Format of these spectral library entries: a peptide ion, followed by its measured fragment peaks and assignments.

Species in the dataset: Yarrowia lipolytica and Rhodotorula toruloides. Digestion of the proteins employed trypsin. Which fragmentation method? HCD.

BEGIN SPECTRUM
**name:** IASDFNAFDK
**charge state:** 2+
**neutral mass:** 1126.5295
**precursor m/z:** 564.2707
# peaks
110.071 / 1%
112.715 / 1%
120.081 / 4% immonium F
129.102 / 4% y1-H2O
130.086 / 2% y1-NH3
147.113 / 3% y1
157.097 / 3%
157.133 / 39% a2
159.076 / 2% internal AS
178.326 / 3%
185.092 / 3%
185.128 / 33% b2
195.076 / 2%
200.139 / 2%
203.066 / 2% internal SD
226.119 / 5%
262.140 / 4% y2
270.109 / 2%
272.162 / 2% b3
288.119 / 4%
322.187 / 1%
341.183 / 6%
359.193 / 4% a4
369.179 / 2% b4-H2O
371.206 / 16%
372.223 / 2%
378.175 / 1%
387.186 / 3% b4
409.208 / 7% y3
448.185 / 2% internal DFNA
463.205 / 2% y8-H2O++
464.178 / 2% internal SDFN
471.764 / 2%
480.247 / 4% y4
498.727 / 5% y9-H2O++
517.204 / 2%
518.185 / 1%
520.288 / 2%
533.749 / 1%
535.216 / 4%
555.268 / 10% precursor-H2O++
594.289 / 7% y5
644.355 / 3%
665.343 / 1%
667.832 / 1%
682.281 / 2%
722.361 / 6%
724.366 / 1%
731.828 / 2%
741.394 / 42%
774.427 / 2%
797.305 / 2%
856.385 / 11% y7
878.390 / 1%
897.499 / 3%
925.406 / 4% y8-H2O
941.521 / 1%
942.519 / 5%
943.416 / 100% y8
953.397 / 2%
996.442 / 7% y9-H2O
997.428 / 2% y9-NH3
1014.207 / 2%
1014.452 / 50% y9
END SPECTRUM
How sure: 99%

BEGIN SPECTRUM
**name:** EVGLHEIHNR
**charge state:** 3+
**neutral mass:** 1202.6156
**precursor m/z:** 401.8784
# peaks
110.070 / 63% immonium H
138.090 / 8%
143.117 / 18%
147.111 / 3%
155.117 / 5%
156.101 / 5%
175.118 / 11% y1
178.316 / 3%
183.112 / 100%
201.122 / 42% a2
211.106 / 13% b2-H2O
213.613 / 17% y3++
228.928 / 11%
239.113 / 6% internal HE-CO
246.938 / 4%
249.097 / 7% internal HE-H2O
251.149 / 7% internal LH
267.108 / 17% internal HE
269.139 / 16%
270.155 / 9% y4++
272.135 / 8% y2-NH3
275.923 / 3%
289.161 / 28% y2
290.160 / 14%
305.897 / 5%
305.935 / 5%
306.834 / 8% y7+++
308.171 / 19% internal GLH
323.907 / 84%
323.945 / 15%
325.671 / 11% y5-H2O++
325.841 / 25% y8+++
334.676 / 6% y5++
341.916 / 16%
358.863 / 5% y9+++
362.182 / 6% internal LHE-H2O
380.191 / 7% internal LHE
385.195 / 7%
389.870 / 4%
390.199 / 3%
394.200 / 5% y6-H2O++
394.692 / 9% y6-NH3++
395.874 / 51% precursor-H2O+++
426.220 / 45% y3
435.234 / 5%
437.213 / 16% internal GLHE
459.747 / 9% y7++
470.739 / 17%
479.254 / 6% y8-H2O++
479.745 / 3% y8-NH3++
488.258 / 83% y8++
490.276 / 5%
501.232 / 3%
518.271 / 8% b5-H2O
522.298 / 6%
537.793 / 8% y9++
539.303 / 51% y4
550.297 / 5%
647.313 / 15% b6-H2O
650.334 / 5% y5-H2O
651.320 / 5% y5-NH3
668.346 / 71% y5
760.393 / 5% b7-H2O
805.402 / 15% y6
END SPECTRUM
How sure: 99%

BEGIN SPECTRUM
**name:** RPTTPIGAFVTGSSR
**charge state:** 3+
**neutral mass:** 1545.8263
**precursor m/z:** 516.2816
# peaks
110.071 / 9%
120.080 / 90% immonium F
136.074 / 12%
159.090 / 29%
173.127 / 11%
175.118 / 24% y1
176.106 / 9%
178.323 / 15%
183.112 / 10%
185.164 / 14%
201.122 / 32%
213.159 / 10%
258.089 / 17%
274.186 / 18%
286.085 / 34%
286.149 / 13%
288.202 / 10%
304.160 / 23%
393.167 / 8%
393.667 / 9%
397.728 / 22% b8++
399.167 / 18%
403.232 / 12%
406.204 / 40% y4
416.224 / 27%
442.696 / 8%
456.257 / 18% b4
457.266 / 9%
471.260 / 17% b9++
474.269 / 11%
480.690 / 20%
483.206 / 17%
489.207 / 19%
492.211 / 41%
498.214 / 50%
499.230 / 9%
501.234 / 13%
507.247 / 100% y5
509.909 / 12%
533.268 / 38%
545.301 / 11%
571.327 / 8% b11++
583.282 / 22%
606.320 / 41% y6
615.318 / 11%
616.271 / 24%
632.334 / 41%
649.309 / 26%
666.394 / 9% b6
690.834 / 8%
699.832 / 45%
700.321 / 19%
710.268 / 10%
723.412 / 23% b7
745.417 / 17%
752.375 / 13%
753.388 / 22% y7
766.454 / 11% a8
794.451 / 75% b8
802.352 / 34%
818.407 / 19%
832.392 / 9%
881.447 / 16% y9
941.518 / 57% b9
END SPECTRUM
How sure: 99%

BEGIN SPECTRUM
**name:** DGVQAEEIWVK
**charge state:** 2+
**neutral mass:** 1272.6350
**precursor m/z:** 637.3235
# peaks
129.101 / 12% y1-H2O
130.085 / 9% y1-NH3
145.060 / 5% a2
147.112 / 24% y1
155.044 / 7% b2-H2O
159.091 / 7% immonium W
172.071 / 33%
173.055 / 16% b2
173.127 / 6%
175.118 / 7%
178.325 / 5%
183.075 / 5%
200.102 / 6% internal QA
201.123 / 6%
226.117 / 18%
227.102 / 6%
228.133 / 10% internal VQ
244.128 / 16% a3
246.180 / 16% y2
254.113 / 7% b3-H2O
259.092 / 5% internal EE
271.139 / 10%
272.123 / 33% b3
312.117 / 5% internal AEE-H2O
330.129 / 5% internal AEE
337.149 / 7%
346.183 / 17%
354.175 / 14%
355.173 / 6%
372.182 / 9%
400.182 / 8% b4
432.260 / 41% y3
441.160 / 9%
443.215 / 11% internal AEEI
445.251 / 13%
471.219 / 8% b5
492.760 / 38% y8-H2O++
501.767 / 7% y8++
544.318 / 7%
545.339 / 23% y4
546.331 / 5%
554.245 / 9%
601.296 / 6%
629.296 / 9%
656.364 / 6%
672.380 / 6%
673.380 / 13%
674.385 / 33% y5
728.360 / 5%
740.321 / 5%
785.412 / 8% y6-H2O
801.420 / 16%
802.423 / 34%
803.427 / 82% y6
855.906 / 8%
856.424 / 7%
874.465 / 100% y7
900.487 / 7%
901.490 / 20%
902.492 / 30%
984.513 / 13% y8-H2O
985.499 / 47% y8-NH3
1001.533 / 5%
1002.527 / 89% y8
END SPECTRUM
How sure: 99%

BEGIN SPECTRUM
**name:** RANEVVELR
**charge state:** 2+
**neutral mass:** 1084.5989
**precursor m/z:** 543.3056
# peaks
110.072 / 5%
110.838 / 1%
113.512 / 2%
121.959 / 2%
124.950 / 2%
135.823 / 3%
135.832 / 3%
147.113 / 4%
150.293 / 3%
156.113 / 2%
157.108 / 6% y1-H2O
158.092 / 6% y1-NH3
175.119 / 25% y1
178.316 / 6%
178.331 / 2%
213.961 / 2%
225.098 / 9%
239.115 / 3%
253.166 / 3%
260.198 / 4%
271.174 / 4% y2-NH3
288.203 / 85% y2
373.136 / 4%
399.711 / 3% b7++
471.232 / 9% b4
482.837 / 3%
521.779 / 4%
534.307 / 10% precursor-H2O++
534.795 / 65% precursor-NH3++
566.258 / 3%
567.269 / 4%
570.303 / 9% b5
615.381 / 8% y5
656.517 / 3%
669.367 / 12% b6
694.326 / 3%
767.358 / 3%
770.417 / 10% a7
778.473 / 3%
781.386 / 5% b7-NH3
789.409 / 7%
798.411 / 100% b7
798.579 / 4%
815.455 / 6%
858.466 / 4% y7
860.470 / 8%
861.461 / 4%
883.490 / 3%
910.513 / 3%
911.496 / 19% b8
929.501 / 14% y8
1026.549 / 9%
END SPECTRUM
How sure: 99%